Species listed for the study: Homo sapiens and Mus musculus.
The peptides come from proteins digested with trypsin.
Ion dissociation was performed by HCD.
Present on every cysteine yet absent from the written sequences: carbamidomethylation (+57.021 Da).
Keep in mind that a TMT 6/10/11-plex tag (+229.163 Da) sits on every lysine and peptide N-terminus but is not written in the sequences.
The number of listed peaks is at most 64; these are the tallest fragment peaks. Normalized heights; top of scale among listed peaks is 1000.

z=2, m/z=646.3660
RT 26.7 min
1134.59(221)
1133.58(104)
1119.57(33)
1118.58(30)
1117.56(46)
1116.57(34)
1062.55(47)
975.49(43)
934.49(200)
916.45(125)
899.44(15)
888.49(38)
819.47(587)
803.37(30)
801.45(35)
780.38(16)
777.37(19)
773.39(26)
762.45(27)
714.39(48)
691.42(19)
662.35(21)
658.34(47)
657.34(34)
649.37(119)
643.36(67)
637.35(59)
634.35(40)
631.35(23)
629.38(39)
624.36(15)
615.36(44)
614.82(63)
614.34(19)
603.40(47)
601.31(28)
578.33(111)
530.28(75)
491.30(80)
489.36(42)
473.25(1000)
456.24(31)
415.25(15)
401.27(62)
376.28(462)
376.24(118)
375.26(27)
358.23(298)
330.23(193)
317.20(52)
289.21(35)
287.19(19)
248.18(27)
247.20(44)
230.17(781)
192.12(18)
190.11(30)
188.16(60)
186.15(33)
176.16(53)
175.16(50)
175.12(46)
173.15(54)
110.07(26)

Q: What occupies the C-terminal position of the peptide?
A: Lysine (K).

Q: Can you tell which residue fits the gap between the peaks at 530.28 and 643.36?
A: gap=113.08; residue=leucine or isoleucine (L/I); residue mass=113.08

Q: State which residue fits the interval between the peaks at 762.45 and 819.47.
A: The observed gap, 57.02, agrees with the residue mass of glycine (G), 57.02.

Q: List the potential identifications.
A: QN[+0.9840]GIASDK
Chance of being right: 99%
Alternative assignments: n/a

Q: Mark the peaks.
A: 230.17 [whole tag], 330.23 [a1], 358.23 [b1], 376.28 [y1], 473.25 [b2], 491.30 [y2], 530.28 [b3], 578.33 [y3], 615.36 [a4], 631.35 [y4-H2O], 637.35 [precursor-H2O++], 643.36 [b4], 649.37 [y4], 714.39 [b5], 762.45 [y5], 819.47 [y6], 916.45 [b7], 934.49 [y7]

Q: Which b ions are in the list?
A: b1, b2, b3, b4, b5 and b7.